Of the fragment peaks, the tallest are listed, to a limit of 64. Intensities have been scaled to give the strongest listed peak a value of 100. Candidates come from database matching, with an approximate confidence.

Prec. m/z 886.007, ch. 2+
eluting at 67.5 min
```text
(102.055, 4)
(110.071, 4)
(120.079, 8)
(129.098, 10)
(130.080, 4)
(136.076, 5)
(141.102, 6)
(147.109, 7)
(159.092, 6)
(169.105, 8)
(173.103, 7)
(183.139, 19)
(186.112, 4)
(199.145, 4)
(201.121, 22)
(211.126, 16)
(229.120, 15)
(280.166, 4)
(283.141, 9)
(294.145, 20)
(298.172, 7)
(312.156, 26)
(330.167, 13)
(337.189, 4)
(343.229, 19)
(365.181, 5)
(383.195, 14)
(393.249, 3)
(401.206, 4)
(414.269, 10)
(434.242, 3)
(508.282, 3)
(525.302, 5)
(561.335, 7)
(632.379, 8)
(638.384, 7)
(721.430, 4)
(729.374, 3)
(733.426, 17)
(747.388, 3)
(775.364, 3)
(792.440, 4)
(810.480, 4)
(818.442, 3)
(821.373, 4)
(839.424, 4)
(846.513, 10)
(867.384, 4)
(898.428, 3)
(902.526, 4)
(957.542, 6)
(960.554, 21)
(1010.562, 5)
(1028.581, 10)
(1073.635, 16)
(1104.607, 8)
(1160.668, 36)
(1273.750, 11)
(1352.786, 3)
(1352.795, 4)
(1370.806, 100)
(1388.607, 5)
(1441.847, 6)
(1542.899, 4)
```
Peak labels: 102.055 [a1+] | 120.079 [imm F] | 201.121 [a2+] | 229.120 [b2+] | 312.156 [b3-H2O+] | 330.167 [b3+] | 343.229 [y3+] | 383.195 [b4-H2O+] | 401.206 [b4+] | 414.269 [y4+] | 525.302 [internal PLSLN] | 561.335 [y5+] | 632.379 [y6+] | 638.384 [internal PLSLNI] | 721.430 [y14++] | 733.426 [y7+] | 846.513 [y8+] | 960.554 [y9+] | 1073.635 [y10+] | 1160.668 [y11+] | 1273.750 [y12+] | 1352.795 [y13-H2O+] | 1370.806 [y13+] | 1441.847 [y14+] | 1542.899 [y15+]
Top hit: EVTAPLSLNITAFAPVK (confidence 99%)
PTMs: none; Molecular formula: C82H135N19O24; Intensity explained: 62%; Cleavages seen: 13 of 16; Observed mass: 1769.999 Da

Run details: Peptides were produced with trypsin as the protease.